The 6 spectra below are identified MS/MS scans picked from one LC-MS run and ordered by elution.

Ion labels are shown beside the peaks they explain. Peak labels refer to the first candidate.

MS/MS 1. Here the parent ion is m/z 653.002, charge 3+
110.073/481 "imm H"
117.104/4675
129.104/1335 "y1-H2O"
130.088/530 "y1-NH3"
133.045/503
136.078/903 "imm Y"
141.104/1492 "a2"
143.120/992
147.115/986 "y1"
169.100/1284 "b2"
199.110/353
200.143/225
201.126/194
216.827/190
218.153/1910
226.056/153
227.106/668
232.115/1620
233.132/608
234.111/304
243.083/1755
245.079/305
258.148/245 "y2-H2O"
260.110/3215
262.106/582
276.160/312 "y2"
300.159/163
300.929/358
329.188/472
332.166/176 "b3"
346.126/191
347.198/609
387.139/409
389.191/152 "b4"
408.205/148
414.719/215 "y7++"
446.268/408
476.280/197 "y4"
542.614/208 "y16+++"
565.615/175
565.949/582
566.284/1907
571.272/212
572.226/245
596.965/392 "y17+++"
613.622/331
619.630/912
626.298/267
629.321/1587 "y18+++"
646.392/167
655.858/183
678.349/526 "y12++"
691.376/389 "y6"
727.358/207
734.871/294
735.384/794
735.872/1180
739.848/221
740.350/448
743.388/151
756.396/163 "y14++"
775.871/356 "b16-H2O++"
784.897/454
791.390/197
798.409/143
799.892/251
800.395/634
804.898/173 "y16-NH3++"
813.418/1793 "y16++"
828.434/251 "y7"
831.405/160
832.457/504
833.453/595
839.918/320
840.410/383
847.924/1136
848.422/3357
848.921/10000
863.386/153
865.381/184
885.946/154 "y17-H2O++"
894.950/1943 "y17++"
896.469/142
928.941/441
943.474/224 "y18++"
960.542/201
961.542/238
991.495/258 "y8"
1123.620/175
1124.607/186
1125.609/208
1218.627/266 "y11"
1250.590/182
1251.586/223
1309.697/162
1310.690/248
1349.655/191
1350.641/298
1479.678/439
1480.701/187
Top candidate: APYGGGVHGGLYHSQSIEK (0.99)
Chemical formula: C87H129N25O27
Apparently also in the isolation window: VC[+57.0215]PEC[+57.0215]GQYKGETVVEAK [z=3] - y2 218.153, b2 260.110, y3 347.198, y4 446.268, y6 646.392, y8 832.457, y10 1123.620

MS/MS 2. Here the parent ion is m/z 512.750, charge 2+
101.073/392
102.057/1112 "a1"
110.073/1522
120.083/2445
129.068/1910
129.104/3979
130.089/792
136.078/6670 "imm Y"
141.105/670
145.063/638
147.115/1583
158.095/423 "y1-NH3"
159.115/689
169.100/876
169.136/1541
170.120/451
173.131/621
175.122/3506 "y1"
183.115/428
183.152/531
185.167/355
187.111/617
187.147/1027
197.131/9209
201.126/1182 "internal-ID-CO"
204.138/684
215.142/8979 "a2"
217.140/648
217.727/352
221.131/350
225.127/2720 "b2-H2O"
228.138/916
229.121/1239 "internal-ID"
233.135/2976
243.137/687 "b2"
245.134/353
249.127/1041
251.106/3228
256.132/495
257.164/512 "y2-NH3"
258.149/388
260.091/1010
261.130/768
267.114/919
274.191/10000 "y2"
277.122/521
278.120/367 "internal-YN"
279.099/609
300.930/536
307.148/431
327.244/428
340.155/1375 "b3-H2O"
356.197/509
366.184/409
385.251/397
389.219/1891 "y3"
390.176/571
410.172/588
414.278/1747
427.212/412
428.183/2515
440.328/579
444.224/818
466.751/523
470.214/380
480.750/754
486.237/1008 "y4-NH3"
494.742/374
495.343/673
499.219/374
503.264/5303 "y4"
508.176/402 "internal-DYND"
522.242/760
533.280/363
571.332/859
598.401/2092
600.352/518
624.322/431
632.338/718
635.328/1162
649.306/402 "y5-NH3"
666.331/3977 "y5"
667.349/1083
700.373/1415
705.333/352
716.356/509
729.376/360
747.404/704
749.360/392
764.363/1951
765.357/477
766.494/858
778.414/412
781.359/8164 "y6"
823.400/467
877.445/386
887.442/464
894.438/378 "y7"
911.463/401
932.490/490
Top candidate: EIDYNDVR as its M+1 isotope (0.90)
Chemical formula: C43H66N12O17

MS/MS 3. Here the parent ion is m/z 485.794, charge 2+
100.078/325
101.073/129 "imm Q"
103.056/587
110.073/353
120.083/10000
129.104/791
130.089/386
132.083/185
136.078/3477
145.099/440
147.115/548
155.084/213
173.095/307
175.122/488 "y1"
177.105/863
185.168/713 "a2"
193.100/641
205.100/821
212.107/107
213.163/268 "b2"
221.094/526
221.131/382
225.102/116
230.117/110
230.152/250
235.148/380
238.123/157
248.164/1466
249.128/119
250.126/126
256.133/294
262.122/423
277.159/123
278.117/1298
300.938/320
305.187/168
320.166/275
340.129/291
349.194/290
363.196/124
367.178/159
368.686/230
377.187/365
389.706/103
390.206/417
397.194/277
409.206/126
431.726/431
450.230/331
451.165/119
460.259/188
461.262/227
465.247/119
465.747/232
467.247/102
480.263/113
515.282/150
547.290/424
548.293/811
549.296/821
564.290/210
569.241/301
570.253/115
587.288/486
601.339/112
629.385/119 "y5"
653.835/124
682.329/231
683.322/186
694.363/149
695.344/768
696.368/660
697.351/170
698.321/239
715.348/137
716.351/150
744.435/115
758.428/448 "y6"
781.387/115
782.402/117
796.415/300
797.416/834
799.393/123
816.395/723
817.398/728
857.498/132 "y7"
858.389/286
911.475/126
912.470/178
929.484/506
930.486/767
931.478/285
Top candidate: IVEQLNVR (0.90)
Chemical formula: C42H75N13O13
Apparently also in the isolation window: FGGYVLTQHSDTK [z=3] - y1 147.115, b2 205.100, y2 248.164, b3 262.122, y3 363.196, y4 450.230, y5 587.288, y6 715.348, y7 816.395, y8 929.484

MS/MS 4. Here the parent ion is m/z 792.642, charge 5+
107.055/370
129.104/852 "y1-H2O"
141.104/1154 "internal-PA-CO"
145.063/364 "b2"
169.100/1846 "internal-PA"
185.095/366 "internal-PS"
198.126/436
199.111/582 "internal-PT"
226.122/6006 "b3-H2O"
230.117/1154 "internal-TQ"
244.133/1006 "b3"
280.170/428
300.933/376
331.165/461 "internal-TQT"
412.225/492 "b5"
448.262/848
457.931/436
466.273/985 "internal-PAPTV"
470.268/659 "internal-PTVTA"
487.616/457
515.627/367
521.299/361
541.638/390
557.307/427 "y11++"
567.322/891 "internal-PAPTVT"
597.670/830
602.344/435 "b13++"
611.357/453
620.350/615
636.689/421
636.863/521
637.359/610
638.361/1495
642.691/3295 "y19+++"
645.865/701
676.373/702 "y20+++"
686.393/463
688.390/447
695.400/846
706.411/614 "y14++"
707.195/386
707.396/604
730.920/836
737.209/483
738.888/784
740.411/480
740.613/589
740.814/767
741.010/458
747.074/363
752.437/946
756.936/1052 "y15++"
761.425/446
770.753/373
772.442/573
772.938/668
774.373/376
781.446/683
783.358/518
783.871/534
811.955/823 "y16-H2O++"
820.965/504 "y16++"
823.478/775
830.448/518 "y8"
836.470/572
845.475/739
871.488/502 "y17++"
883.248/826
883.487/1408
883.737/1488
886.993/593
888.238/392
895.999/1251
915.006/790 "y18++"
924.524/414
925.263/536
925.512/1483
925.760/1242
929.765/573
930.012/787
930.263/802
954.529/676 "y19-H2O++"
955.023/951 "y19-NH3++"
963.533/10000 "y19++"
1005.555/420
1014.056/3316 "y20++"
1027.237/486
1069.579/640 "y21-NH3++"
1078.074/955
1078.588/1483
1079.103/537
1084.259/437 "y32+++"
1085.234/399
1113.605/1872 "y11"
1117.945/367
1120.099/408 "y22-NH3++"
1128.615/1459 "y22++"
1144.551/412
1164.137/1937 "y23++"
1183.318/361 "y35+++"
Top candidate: GSVPAPTVTAPKPTQTVATQTPSTQTVAKPSVSASTHTVK (0.90)
Chemical formula: C171H288N48O59

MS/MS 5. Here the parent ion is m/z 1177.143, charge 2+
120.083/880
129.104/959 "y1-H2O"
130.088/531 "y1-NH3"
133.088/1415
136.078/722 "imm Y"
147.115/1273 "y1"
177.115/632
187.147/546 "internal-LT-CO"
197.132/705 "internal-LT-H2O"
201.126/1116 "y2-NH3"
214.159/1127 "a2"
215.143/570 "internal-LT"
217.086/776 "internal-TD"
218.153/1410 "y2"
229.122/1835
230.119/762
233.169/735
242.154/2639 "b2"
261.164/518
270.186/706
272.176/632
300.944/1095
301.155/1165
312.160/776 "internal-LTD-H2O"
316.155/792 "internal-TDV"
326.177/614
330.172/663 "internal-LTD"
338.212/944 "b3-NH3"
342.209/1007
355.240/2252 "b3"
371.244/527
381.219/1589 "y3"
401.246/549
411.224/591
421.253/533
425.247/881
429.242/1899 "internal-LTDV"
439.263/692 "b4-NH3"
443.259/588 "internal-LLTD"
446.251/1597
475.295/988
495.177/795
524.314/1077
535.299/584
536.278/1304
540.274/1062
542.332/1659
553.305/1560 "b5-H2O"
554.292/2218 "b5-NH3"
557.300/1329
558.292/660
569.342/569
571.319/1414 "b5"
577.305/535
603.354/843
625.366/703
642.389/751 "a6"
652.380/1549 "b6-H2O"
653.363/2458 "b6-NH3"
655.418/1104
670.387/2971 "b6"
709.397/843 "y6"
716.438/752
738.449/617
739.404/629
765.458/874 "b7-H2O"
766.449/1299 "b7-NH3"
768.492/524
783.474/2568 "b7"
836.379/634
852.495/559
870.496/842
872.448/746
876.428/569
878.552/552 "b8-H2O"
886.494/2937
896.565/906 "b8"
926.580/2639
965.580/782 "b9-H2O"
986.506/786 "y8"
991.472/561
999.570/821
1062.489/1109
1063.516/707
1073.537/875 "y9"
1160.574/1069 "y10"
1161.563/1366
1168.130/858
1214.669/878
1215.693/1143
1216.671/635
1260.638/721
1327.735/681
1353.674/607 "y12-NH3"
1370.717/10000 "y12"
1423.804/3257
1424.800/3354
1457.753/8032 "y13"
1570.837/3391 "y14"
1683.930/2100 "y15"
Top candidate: QLLTDVLLSPLSSNYNTLYAK (0.90)
Chemical formula: C107H173N25O34

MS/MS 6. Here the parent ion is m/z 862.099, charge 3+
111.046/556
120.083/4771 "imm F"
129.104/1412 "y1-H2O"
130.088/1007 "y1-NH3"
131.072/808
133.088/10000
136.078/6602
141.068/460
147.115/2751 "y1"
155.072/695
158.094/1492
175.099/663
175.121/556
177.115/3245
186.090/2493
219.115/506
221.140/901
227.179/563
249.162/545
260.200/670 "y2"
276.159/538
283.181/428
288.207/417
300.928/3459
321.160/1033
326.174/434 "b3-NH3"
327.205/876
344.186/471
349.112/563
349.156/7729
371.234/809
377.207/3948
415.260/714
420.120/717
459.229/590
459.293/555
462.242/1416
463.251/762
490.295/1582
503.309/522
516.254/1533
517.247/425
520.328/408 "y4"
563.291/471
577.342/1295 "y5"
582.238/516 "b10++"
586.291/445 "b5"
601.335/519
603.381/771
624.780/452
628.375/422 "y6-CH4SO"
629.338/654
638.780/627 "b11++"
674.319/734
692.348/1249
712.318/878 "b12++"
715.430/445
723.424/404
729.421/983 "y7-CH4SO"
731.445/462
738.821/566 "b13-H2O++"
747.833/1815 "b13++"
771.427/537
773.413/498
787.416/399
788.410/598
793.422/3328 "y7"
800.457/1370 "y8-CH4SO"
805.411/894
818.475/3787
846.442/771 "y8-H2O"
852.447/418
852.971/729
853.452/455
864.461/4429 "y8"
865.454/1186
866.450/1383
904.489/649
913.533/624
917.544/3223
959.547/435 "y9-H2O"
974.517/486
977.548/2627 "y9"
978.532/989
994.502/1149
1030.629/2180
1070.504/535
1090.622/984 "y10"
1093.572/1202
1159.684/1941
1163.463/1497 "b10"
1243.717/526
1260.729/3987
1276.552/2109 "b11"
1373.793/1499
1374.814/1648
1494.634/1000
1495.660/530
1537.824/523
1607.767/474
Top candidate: DKVDQMTDDDIFALLATDGM[+15.9949]LIK (0.99)
Chemical formula: C111H182N26O40S2

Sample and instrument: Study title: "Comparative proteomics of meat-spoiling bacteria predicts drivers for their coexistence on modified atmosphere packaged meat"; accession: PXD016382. Peptides were produced with trypsin as the protease. Instrument: Q Exactive HF-X; fragmentation: HCD.